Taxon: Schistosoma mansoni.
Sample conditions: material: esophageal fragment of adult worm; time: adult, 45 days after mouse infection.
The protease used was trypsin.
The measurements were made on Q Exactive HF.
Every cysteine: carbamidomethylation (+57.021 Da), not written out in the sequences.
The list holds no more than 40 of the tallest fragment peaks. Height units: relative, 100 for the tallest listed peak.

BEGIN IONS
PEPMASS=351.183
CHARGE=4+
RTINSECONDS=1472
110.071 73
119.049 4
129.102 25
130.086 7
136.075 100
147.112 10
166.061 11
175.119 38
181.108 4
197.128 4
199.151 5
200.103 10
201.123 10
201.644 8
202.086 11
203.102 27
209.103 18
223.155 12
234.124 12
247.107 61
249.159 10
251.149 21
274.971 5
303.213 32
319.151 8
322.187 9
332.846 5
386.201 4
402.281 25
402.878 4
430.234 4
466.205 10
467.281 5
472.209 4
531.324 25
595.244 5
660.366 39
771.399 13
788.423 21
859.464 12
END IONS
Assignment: EYLHAQEEVKR, 0.99
Mods: none; Molecular formula: C61H96N18O20; Calculated monoisotopic mass: 1400.7048 Da; Explained intensity: 68%; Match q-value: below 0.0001; Neutral mass: 1400.703 Da
Labelled peaks: y1 175.12 | y2 303.21 | y3 402.28 | y3++ 201.64 | y4 531.32 | y5 660.37 | y6 788.42 | y7 859.46 | y7++ 430.23 | y8+++ 332.85 | y6-NH3 771.40 | y6-NH3++ 386.20 | int. HA-CO 181.11 | int. AQ 200.10 | int. HA 209.10 | int. LH-CO 223.16 | int. LH 251.15 | int. LHA 322.19 | int. HAQE 466.21 | immonium H 110.07 | immonium Y 136.08